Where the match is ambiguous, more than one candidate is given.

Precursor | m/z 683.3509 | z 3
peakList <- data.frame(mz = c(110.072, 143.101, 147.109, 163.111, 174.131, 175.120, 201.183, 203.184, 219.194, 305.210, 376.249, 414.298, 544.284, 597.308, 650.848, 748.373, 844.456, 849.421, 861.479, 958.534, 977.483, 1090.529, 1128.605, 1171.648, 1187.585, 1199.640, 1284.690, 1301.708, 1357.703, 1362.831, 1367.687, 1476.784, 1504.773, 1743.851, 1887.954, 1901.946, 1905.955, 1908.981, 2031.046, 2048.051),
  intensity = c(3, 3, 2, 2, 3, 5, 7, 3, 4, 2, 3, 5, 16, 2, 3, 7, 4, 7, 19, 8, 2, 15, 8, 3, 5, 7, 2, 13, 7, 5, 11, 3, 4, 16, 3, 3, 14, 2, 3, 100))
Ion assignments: 175.120 is y1, 544.284 is y6, 748.373 is y8, 849.421 is y9, 977.483 is y11, 1090.529 is y12, 1187.585 is y13, 861.479 is b7, 958.534 is b8, 1128.605 is b10, 1199.640 is b11, 650.848 is b12^2, 1357.703 is b13, 1504.773 is b14, 844.456 is b7-17, 1171.648 is a11, 1476.784 is a14, 2048.051 is precursor, 305.210 is intact tag
Plausible peptides:
1. (itraq8)-GARGSAGPP(ox)GATGFP(ox)GAAGR | 40%
Measured neutral mass: 2047.031 Da

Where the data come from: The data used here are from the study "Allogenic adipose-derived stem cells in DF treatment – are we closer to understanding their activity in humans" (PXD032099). The specimen is from Homo sapiens. A non-randomized clinical trial compared topical allogeneic adipose-derived stem cells in fibrin gel with fibrin gel alone for neuropathic diabetic foot ulcers. Wound scrapings from a subset of patients in each group were collected before (day 0) and one week after (day 7) application and profiled by iTRAQ proteomics to find proteins linked to healing. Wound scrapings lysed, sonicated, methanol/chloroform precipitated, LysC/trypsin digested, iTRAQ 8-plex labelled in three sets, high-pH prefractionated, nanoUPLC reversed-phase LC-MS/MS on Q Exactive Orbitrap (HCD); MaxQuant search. Sample details: material: wound scraping; clinical group: neuropathic diabetic foot ulcer. Digestion: trypsin. Spectra from Q Exactive. Note that fragments of known charge are reported as if singly charged.